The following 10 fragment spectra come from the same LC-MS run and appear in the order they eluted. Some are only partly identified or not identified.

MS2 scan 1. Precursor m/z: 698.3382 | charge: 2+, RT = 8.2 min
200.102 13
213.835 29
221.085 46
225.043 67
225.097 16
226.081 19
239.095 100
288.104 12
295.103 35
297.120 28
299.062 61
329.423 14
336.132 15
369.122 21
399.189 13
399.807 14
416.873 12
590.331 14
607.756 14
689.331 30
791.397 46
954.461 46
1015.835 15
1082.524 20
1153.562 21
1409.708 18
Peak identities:
  590.331 y4+
  791.397 y6+
  954.461 y7+
  1082.524 y8+
  1153.562 y9+
  225.097 b2-H2O+
  226.081 b2-NH3+
  297.120 b3-NH3+
  689.331 precursor-H2O++
Match: QNAQYSNSQK(lac)R
Confidence in the match: very likely
Error: +5.7 ppm
Bond coverage: 5 of 10

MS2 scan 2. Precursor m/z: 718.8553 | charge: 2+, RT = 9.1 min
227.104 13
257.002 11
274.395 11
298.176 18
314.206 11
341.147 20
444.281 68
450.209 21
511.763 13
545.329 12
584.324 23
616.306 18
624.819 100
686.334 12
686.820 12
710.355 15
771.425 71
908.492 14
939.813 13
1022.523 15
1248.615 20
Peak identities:
  444.281 y3+
  545.329 y4+
  771.425 y6+
  908.492 y7+
  1022.523 y8+
  511.763 y8++
  1248.615 y10+
  624.819 y10++
  616.306 y10-NH3++
  710.355 precursor-NH3++
  227.104 int(PE)
  298.176 int(PK(lac))
  341.147 int(PEN)
Match: STPENHPETPK(lac)K
Confidence in the match: toss-up
Alternatives: STPENHPETPKK(lac) (long shot)

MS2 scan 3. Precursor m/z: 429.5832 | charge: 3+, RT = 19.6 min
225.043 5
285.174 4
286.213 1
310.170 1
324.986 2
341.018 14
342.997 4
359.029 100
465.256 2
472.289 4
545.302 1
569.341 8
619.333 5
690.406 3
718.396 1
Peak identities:
  472.289 y3+
  569.341 y4+
  285.174 y4++
  465.256 b5+
  619.333 b7+
  310.170 b7++
  718.396 b8+
  690.406 a8+
Match: RPGPGPGVPPK(lac)R
Confidence in the match: toss-up

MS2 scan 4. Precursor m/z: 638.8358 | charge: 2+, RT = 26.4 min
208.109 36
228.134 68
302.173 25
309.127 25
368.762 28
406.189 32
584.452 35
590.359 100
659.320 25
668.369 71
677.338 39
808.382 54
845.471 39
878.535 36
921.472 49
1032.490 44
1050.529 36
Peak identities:
  406.189 y4+
  677.338 y6+
  808.382 y7+
  921.472 y8+
  228.134 b2+
  659.320 y6-H2O+
  1032.490 y9-NH3+
Match: VQQLMAK(lac)GSDK
Confidence in the match: very likely
Error: +6.1 ppm
Bond coverage: 5 of 10

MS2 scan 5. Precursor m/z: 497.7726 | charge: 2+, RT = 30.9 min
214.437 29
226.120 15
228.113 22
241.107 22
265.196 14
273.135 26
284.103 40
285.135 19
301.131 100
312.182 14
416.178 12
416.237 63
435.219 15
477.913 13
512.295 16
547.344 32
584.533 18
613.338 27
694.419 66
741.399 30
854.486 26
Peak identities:
  547.344 y4+
  694.419 y5+
  416.237 y6++
  301.131 b2+
  273.135 a2+
  285.135 int(HF)
Match: YHFSK(lac)LK
Confidence in the match: likely
Alternatives: YHFSKLK(lac) (long shot)

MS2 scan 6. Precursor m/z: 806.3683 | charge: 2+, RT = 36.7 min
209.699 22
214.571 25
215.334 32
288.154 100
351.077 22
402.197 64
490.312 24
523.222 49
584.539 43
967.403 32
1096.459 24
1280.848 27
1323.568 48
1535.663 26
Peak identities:
  523.222 y4+
  967.403 y8+
  1323.568 y11+
  288.154 b2+
  402.197 b3+
Match: SK(lac)NLEDDTLSEC(cam)K via the M+1 peak
Confidence in the match: toss-up

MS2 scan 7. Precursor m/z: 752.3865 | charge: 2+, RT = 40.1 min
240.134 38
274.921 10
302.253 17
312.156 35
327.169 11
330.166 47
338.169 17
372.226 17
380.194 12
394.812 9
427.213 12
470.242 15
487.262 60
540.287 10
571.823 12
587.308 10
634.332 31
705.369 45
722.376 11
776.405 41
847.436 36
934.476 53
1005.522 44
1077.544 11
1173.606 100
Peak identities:
  487.262 y4+
  634.332 y5+
  705.369 y6+
  776.405 y7+
  847.436 y8+
  934.476 y9+
  1005.522 y10+
  1173.606 y12+
  587.308 y12++
  330.166 b2+
  427.213 b3+
  470.242 y4-NH3+
  380.194 y7-NH3++
  312.156 b2-H2O+
  240.134 int(PAA)
  327.169 int(PAAS)
Match: K(lac)EPAASAAAFPSQR via the M+1 peak
Confidence in the match: very likely
Bond coverage: 9 of 13

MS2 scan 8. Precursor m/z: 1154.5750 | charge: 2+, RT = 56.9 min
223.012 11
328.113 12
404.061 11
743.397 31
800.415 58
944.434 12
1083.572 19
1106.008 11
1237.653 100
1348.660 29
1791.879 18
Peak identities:
  743.397 y6+
  800.415 y7+
  1083.572 y10+
  1237.653 y12+
  1791.879 y17+
  328.113 int(PDD)
Match: ALSGTSPDDVQPGPSVGPPSK(lac)DK
Confidence in the match: long shot

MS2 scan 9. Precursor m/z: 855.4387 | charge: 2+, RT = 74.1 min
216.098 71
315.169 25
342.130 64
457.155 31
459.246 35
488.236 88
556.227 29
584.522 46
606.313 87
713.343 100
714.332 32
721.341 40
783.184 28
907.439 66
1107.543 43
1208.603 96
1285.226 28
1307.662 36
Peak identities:
  459.246 y3+
  606.313 y4+
  721.341 y5+
  907.439 y7+
  1107.543 y8+
  1208.603 y9+
  1307.662 y10+
  216.098 int(SQ)
Match: SVSQVTK(lac)SVDFHFR via the M+1 peak
Confidence in the match: very likely
Bond coverage: 7 of 13

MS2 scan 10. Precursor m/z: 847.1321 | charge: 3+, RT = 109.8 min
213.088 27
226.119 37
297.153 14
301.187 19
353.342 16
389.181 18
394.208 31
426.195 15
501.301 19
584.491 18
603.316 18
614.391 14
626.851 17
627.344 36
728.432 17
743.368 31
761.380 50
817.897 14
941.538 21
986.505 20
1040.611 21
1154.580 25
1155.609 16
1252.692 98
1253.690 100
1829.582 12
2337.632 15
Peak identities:
  301.187 y3+
  501.301 y4+
  614.391 y5+
  728.432 y6+
  941.538 y8+
  1040.611 y9+
  1252.692 y11+
  626.851 y11++
  603.316 b6+
  761.380 b8+
  986.505 b10+
  743.368 b8-H2O+
  1154.580 b12-H2O+
  213.088 int(PD)
  226.119 int(PQ)
  389.181 int(PSFG)
  1253.690 y11+ M+1
Match: TPSFGISAPQVSIPDVNVNLK(lac)GPK via the M+2 peak
Confidence in the match: toss-up

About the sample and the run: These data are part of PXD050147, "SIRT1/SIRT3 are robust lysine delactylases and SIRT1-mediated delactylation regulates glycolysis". Derived from Homo sapiens. The study asks whether the sirtuins SIRT1 and SIRT3 remove lysine lactylation (Kla) and which proteins they target. Proteins from wild-type, SIRT1 knockout and SIRT3 knockout HepG2 cells were digested, and lactylated or acetylated peptides were enriched with pan-specific antibodies and quantified. Sample details: strain: HepG2; material: cells; health: hepatoblastoma; genotype: SIRT1 knockout; extract: lysine lactylation peptide enrichment (pan anti-Kla). The proteins underwent trypsin digestion. Instrument: Q Exactive HF; fragmentation: HCD.